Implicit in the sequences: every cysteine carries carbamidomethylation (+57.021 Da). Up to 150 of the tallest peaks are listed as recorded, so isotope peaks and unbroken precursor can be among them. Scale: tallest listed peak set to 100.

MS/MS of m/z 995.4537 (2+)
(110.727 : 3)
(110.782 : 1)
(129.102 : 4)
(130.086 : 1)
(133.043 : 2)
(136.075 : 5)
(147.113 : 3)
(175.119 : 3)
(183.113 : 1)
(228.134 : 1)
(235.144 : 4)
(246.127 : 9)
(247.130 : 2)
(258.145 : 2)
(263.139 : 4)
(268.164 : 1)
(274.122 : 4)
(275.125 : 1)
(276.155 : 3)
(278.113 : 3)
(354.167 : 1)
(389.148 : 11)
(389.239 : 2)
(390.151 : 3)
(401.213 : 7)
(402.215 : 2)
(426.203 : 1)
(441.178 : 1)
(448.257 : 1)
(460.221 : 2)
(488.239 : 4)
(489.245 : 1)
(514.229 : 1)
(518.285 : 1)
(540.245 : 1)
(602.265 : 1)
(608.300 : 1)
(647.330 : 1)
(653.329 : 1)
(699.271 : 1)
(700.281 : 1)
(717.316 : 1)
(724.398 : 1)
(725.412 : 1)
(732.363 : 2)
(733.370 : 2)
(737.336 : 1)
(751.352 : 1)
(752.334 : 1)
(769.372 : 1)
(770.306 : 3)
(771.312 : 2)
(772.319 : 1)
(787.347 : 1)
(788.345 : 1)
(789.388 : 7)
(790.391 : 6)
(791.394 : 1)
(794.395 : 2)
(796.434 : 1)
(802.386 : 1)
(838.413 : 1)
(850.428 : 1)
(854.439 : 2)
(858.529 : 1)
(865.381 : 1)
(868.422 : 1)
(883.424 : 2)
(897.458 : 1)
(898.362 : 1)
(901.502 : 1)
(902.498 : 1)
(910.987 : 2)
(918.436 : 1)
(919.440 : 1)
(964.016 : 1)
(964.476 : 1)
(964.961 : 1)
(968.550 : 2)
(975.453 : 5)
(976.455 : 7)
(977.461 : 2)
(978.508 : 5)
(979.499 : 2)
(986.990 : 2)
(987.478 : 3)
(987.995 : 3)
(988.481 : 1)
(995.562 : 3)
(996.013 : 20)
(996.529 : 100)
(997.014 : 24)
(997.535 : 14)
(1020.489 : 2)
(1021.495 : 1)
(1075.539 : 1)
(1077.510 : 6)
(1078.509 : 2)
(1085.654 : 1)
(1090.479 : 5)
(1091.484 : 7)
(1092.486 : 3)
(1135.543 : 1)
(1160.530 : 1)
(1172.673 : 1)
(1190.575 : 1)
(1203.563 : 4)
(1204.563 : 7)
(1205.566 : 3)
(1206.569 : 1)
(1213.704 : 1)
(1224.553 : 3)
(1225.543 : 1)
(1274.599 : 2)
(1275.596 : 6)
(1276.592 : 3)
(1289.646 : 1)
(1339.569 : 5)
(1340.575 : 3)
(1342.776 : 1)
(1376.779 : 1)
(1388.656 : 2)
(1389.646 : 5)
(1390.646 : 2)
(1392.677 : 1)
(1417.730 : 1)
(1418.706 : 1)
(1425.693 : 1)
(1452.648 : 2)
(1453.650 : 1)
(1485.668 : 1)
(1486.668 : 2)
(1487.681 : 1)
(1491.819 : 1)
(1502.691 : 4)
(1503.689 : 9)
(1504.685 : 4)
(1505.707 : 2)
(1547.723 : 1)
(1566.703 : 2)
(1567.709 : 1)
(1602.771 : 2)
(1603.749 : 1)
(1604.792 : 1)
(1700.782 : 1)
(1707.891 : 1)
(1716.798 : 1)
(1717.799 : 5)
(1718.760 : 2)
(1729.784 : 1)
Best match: CIDVNNALDGEGPFSPER [near certain]
Modified residues: only the fixed ones | Elemental formula: C83H128N24O31S | Precursor mass error: +1.5 ppm | Order not fixed by the main ion series: C1-I2, P13-S15, P16-E17
Peaks accounted for:
a1 133.043
y1 175.119
a2 246.127
a2 13C 247.130
b2 274.122
b2 13C 275.125
b3 389.148
b3 13C 390.151
y3 401.213
y3 13C 402.215
b5 602.265
b6-NH3 699.271
b6-NH3 13C 700.281
y6 732.363
y6 13C 733.370
b7-NH3 770.306
b7-NH3 13C 771.312
b7-NH3 13C2 772.319
b7 787.347
b7 13C 788.345
y7 789.388
y7 13C 790.391
y7 13C2 791.394
y8 918.436
y8 13C 919.440
y9 975.453
y9 13C 976.455
y9 13C2 977.461
y10 1090.479
y11 1203.563
y12 1274.599
y14-NH3 1485.668
y14-NH3 13C 1486.668
y14-NH3 13C2 1487.681
y14 1502.691

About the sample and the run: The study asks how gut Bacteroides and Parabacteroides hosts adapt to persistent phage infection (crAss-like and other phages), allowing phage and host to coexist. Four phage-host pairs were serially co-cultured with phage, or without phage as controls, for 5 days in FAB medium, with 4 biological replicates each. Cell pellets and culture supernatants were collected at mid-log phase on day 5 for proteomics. Digestion protease: trypsin. Which instrument and fragmentation? Orbitrap Exploris 480 and HCD.